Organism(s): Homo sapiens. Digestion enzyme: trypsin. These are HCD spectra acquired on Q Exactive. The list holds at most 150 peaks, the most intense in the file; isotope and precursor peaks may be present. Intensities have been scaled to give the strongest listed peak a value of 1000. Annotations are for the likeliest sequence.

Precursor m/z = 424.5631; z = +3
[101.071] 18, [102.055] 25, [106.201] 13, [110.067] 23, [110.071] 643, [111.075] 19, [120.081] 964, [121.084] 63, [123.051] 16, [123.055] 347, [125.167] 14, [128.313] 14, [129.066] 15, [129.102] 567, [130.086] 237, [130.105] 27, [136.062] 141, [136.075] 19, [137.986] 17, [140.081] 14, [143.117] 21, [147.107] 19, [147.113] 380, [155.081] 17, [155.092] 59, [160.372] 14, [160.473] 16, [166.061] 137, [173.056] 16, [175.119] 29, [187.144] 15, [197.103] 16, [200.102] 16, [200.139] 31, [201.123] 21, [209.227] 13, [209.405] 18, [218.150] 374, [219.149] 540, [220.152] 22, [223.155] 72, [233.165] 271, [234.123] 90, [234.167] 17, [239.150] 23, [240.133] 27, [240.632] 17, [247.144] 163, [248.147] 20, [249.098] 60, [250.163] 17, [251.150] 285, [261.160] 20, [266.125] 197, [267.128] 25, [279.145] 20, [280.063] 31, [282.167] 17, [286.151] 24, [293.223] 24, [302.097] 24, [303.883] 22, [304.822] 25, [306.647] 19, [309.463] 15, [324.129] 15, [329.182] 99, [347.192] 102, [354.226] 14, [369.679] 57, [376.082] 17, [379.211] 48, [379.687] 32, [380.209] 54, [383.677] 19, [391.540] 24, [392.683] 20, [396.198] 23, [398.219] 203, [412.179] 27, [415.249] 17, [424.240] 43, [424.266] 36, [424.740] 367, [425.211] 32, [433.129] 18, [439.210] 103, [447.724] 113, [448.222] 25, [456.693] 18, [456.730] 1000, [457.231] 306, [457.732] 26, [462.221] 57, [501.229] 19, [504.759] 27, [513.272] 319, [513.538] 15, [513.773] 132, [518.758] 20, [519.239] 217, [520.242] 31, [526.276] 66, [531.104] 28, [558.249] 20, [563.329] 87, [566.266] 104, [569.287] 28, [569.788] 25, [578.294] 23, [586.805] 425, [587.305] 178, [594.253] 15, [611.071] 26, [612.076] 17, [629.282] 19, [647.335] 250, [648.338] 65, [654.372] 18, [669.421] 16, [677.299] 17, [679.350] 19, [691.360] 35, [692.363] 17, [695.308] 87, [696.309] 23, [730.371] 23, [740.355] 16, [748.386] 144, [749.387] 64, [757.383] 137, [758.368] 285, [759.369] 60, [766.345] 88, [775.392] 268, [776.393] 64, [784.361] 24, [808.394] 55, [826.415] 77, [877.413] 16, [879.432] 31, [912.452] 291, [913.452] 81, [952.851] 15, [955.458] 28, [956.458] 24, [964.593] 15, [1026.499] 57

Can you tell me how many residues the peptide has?
11 residues long.

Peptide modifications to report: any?
No.

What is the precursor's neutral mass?
Taking the proton mass 1.00728 off the m/z and then multiplying by 3 gives 1270.667 Da.

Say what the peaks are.
y8^2 at 456.730 | imm F at 120.081 | imm H at 110.071 | y1-18 at 129.102 | a2 at 219.149 | y10^2 at 586.805 | y1 at 147.113 | y2 at 218.150 | y9^2 at 513.272 | y8^2 iso1 at 457.231 | y8 at 912.452 | y7-17 at 758.368 | int. IH at 251.150 | int. FI-28 at 233.165 | y7 at 775.392 | y6 at 647.335 | y1-17 at 130.086 | y5 at 519.239 | int. FIH at 398.219 | int. HQ at 266.125 | y10^2 iso1 at 587.305 | b2 at 247.144 | y7-18 at 757.383 | y9^2 iso1 at 513.773 | y8-18^2 at 447.724 | y3 at 347.192 | y3-18 at 329.182 | y8 iso1 at 913.452 | int. IH-28 at 223.155 | int. FIHQ at 526.276 | y6 iso1 at 648.338 | y7 iso1 at 776.393 | imm F iso1 at 121.084 | y7-17 iso1 at 759.369 | y4 at 462.221 | int. IHQ at 379.211 | y7-17^2 at 379.687 | y2-18 at 200.139 | y5 iso1 at 520.242 | y9-17^2 at 504.759 | y1-18 iso1 at 130.105 | y8^2 iso2 at 457.732 | imm E at 102.055 | int. HQ iso1 at 267.128 | y8^3 at 304.822 | y8-18^2 iso1 at 448.222 | y10^3 at 391.540 | int. GDE at 302.097 | y10-17^2 at 578.294 | a2 iso1 at 220.152 | y2-17 at 201.123 | b9-18^2 at 518.758 | b2 iso1 at 248.147 | int. FI at 261.160 | imm H iso1 at 111.075 | y5-18 at 501.229 | imm Q at 101.071 | int. FI-28 iso1 at 234.167 | int. GD at 173.056

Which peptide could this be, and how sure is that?
VFIHQKGDEAK
Reliability: confident
Other possibilities: none in contention